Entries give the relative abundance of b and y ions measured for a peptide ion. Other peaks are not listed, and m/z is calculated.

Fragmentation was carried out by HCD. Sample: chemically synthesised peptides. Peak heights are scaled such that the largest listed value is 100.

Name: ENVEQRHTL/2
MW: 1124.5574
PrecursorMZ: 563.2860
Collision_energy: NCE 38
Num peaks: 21
132.102 9 y1
233.150 24 y2
244.093 86 b2
327.688 3 y5^2
343.161 9 b3
370.208 17 y3
392.209 5 y6^2
441.743 9 y7^2
447.215 7 b7^2
472.204 2 b4
497.739 12 b8^2
498.765 6 y8^2
526.310 23 y4
600.262 2 b5
654.368 69 y5
756.363 20 b6
783.411 100 y6
882.479 50 y7
893.422 12 b7
994.470 2 b8
996.522 8 y8

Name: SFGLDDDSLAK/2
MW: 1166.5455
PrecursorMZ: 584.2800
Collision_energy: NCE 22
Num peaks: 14
147.113 3 y1
218.150 3 y2
235.108 47 b2
292.129 24 b3
405.213 9 b4
418.266 2 y4
467.230 5 y9^2
520.240 3 b5
533.293 3 y5
540.764 13 y10^2
648.320 7 y6
763.347 39 y7
876.431 10 y8
933.452 100 y9

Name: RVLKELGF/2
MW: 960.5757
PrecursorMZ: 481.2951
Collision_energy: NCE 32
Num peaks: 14
166.086 75 y1
223.108 64 y2
256.177 6 b2
313.703 22 b5^2
336.192 13 y3
369.261 41 b3
370.245 58 b6^2
398.756 27 b7^2
497.356 53 b4
593.329 6 y5
626.398 100 b5
706.413 3 y6
739.482 36 b6
796.504 17 b7

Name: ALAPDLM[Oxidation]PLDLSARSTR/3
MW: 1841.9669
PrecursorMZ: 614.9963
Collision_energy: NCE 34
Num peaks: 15
175.119 5 y1
185.128 52 b2
256.166 8 b3
363.199 3 y3
395.730 36 y7^2
453.244 4 y8^2
509.786 2 y9^2
558.312 100 y10^2
631.830 26 y11^2
688.372 33 y12^2
745.885 26 y13^2
790.453 10 y7
794.412 40 y14^2
829.930 13 y15^2
1115.617 5 y10

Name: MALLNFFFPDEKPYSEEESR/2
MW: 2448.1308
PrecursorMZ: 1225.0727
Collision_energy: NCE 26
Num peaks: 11
316.169 25 b3
690.364 12 b6
837.433 12 b7
984.501 12 b8
996.427 62 y8
1010.950 12 y16^2
1124.522 25 y9
1253.564 38 y10
1465.644 100 y12
1612.713 38 y13
1759.781 25 y14

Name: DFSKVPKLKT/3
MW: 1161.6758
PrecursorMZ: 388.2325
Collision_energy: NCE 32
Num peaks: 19
120.066 17 y1
248.160 21 y2
263.103 11 b2
293.700 16 y5^2
343.234 11 y6^2
350.135 4 b3
361.245 17 y3
407.281 5 y7^2
450.797 28 y8^2
478.230 4 b4
489.340 13 y4
522.316 2 b9^2
524.332 4 y9^2
577.298 11 b5
586.392 100 y5
685.461 36 y6
813.556 2 y7
900.588 1 y8
915.530 1 b8

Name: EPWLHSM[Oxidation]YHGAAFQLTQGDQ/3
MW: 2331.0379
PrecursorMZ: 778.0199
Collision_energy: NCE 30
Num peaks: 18
147.076 100 y1
227.103 3 b2
262.103 30 y2
319.125 21 y3
413.182 3 b3
447.183 18 y4
526.266 3 b4
548.231 14 y5
661.315 6 y6
663.290 5 b11^2
698.809 10 b12^2
718.334 1 y13^2
772.343 25 b13^2
836.372 19 b14^2
892.914 9 b15^2
943.438 8 b16^2
1007.479 2 y9
1197.515 3 b9

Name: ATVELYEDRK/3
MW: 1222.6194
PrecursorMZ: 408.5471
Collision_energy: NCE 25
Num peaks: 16
147.113 2 y1
152.111 4 y2^2
173.092 27 b2
303.214 15 y2
355.677 9 y5^2
401.203 2 b4
412.219 34 y6^2
418.241 12 y3
476.740 58 y7^2
526.275 100 y8^2
547.283 25 y4
576.798 45 y9^2
710.347 50 y5
806.393 2 b7
823.431 47 y6
952.473 28 y7

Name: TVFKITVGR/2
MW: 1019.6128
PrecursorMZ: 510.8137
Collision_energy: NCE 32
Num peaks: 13
175.119 28 y1
201.123 45 b2
232.140 7 y2
331.209 7 y3
337.221 16 y6^2
348.192 4 b3
410.756 40 y7^2
432.257 47 y4
460.290 6 y8^2
545.341 88 y5
589.371 6 b5
673.436 52 y6
820.504 100 y7

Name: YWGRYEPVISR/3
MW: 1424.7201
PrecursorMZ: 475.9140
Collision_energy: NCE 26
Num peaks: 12
175.119 2 y1
262.151 3 y2
286.182 10 y5^2
350.150 6 b2
375.235 14 y3
428.193 4 b6^2
474.303 6 y4
476.719 3 b7^2
538.796 100 y9^2
571.356 19 y5
631.836 61 y10^2
855.378 7 b6

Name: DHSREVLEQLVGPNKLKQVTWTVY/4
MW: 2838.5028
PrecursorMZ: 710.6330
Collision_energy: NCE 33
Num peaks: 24
182.081 45 y1
253.093 11 b2
281.150 16 y2
313.138 3 b5^2
362.672 8 b6^2
419.214 10 b7^2
483.736 19 b8^2
547.765 100 b9^2
604.307 41 b10^2
625.269 1 b5
625.356 1 y16^3
653.841 10 b11^2
682.352 7 b12^2
691.380 2 b18^3
724.337 5 b6
767.425 1 y13^2
837.421 6 b7
908.489 2 b16^2
972.537 1 b17^2
1086.100 1 b19^2
1094.522 8 b9
1136.624 1 b20^2
1207.607 5 b10
1306.675 3 b11

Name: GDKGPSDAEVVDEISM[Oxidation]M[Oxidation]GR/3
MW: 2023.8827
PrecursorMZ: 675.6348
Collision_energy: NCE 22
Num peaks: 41
175.119 3 y1
232.140 10 y2
263.609 2 y4^2
301.151 2 b3
307.125 10 y5^2
358.172 3 b4
363.667 11 y6^2
364.664 2 b8^2
379.176 12 y3
428.189 5 y7^2
429.185 12 b9^2
478.720 30 b10^2
485.702 11 y8^2
526.211 23 y4
528.254 15 b11^2
535.236 13 y9^2
542.257 2 b6
584.770 4 y10^2
585.767 18 b12^2
613.243 100 y5
649.292 2 y11^2
650.289 30 b13^2
657.284 14 b7
684.810 2 y12^2
706.831 13 b14^2
726.327 34 y6
728.321 8 b8
750.347 6 b15^2
834.366 1 y15^2
855.370 20 y7
857.364 32 b9
897.382 2 b17^2
925.893 1 b18^2
956.432 40 b10
970.397 47 y8
1055.500 13 b11
1069.465 15 y9
1168.534 2 y10
1170.527 6 b12
1299.570 12 b13
1412.654 2 b14

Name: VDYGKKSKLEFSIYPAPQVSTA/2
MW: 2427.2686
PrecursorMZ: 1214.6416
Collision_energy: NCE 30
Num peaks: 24
377.203 4 y4
435.187 3 b4
602.314 100 y6
673.352 9 y7
691.377 9 b6
748.411 3 b13^2
770.404 77 y8
778.409 6 b7
829.943 11 b14^2
878.469 5 b15^2
906.504 6 b8
913.988 16 b16^2
933.468 45 y9
1019.588 8 b9
1026.544 18 b18^2
1076.078 17 b19^2
1107.594 10 y20^2
1119.594 8 b20^2
1148.631 13 b10
1295.699 13 b11
1382.731 7 b12
1495.816 22 b13
1658.879 29 b14
1826.969 14 b16